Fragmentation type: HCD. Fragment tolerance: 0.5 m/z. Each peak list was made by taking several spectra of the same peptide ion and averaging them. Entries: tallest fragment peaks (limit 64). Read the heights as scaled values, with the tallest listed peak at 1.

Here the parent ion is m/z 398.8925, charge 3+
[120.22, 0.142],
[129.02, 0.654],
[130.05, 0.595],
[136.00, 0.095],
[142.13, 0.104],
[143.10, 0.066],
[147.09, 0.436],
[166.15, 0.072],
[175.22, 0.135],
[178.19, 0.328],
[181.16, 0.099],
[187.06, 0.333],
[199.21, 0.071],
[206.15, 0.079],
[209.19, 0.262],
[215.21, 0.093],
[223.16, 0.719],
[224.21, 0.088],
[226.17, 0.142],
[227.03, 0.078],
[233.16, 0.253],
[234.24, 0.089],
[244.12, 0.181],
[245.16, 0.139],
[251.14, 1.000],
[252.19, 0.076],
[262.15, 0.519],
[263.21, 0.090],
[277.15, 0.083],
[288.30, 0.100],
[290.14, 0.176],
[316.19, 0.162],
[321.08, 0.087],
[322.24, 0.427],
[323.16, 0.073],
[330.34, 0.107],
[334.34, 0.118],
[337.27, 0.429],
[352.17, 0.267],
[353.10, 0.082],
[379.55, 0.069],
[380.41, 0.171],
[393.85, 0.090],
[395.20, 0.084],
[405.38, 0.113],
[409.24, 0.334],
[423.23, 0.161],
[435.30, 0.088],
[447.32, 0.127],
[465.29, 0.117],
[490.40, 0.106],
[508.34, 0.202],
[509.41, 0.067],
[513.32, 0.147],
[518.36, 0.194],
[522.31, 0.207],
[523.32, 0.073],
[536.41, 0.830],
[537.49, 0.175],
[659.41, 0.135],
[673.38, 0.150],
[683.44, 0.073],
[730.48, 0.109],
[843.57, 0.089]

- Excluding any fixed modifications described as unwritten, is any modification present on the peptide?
  Modifications to report: none.

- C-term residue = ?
  Lysine (K)

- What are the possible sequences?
  HLTLAHLFDK (0.99)

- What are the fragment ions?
  m/z 120.22: immonium F
m/z 129.02: y1-18
m/z 147.09: y1
m/z 223.16: a2
m/z 233.16: b2-18 or b4^2
m/z 244.12: y2-18 or y6^3
m/z 251.14: b2
m/z 262.15: y2
m/z 330.34: y5^2
m/z 337.27: b6^2
m/z 352.17: b3
m/z 353.10: b3 13C
m/z 393.85: b7^2
m/z 409.24: y3
m/z 447.32: b4-18
m/z 465.29: b4
m/z 518.36: b5-18
m/z 522.31: y4
m/z 523.32: y4 13C
m/z 536.41: b5
m/z 537.49: b5 13C
m/z 659.41: y5
m/z 673.38: b6
m/z 730.48: y6
m/z 843.57: y7

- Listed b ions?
  b2, b3, b4, b5, b6 and b7.

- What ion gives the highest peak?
  That peak, m/z 251.14, is b2: the first 2 residues (HL), charge 1+.

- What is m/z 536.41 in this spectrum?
  m/z 536.41 is assigned as b5, that is, the first 5 residues (HLTLA), charge 1+.